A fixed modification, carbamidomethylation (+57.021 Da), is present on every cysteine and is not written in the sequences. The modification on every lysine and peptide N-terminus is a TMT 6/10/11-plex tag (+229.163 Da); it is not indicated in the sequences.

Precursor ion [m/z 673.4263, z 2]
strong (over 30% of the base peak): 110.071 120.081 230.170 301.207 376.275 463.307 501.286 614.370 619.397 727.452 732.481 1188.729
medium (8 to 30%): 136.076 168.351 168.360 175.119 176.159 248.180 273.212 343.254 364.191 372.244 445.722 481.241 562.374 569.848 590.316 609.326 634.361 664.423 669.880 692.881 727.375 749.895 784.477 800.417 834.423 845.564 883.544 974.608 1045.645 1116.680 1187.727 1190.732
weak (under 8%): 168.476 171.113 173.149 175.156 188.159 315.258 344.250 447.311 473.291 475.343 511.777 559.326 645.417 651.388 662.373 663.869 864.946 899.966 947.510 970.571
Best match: AAELLGVSK [99%]
Mods: only the fixed ones
Calculated mass: 1344.8382 Da
Precursor error: -0.1 ppm
Matched intensity: 57%
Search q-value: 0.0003
Observed mass: 1344.838 Da
Identified fragments:
171.113 int(LG)
230.170 intact tag
273.212 a1
301.207 b1
344.250 a2
372.244 b2
376.275 y1
463.307 y2
473.291 a3
501.286 b3
562.374 y3
614.370 b4
619.397 y4
664.423 precursor-H2O(2+)
727.452 b5
732.481 y5
784.477 b6
845.564 y6
883.544 b7
970.571 b8
974.608 y7
1045.645 y8

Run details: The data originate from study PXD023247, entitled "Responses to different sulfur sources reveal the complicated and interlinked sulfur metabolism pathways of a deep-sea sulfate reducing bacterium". Origin (species): Oceanidesulfovibrio marinus. The sample: run type: fraction series; strain: CS1; material: cells. The proteins were cleaved with trypsin. Acquisition: HCD on Q Exactive Plus.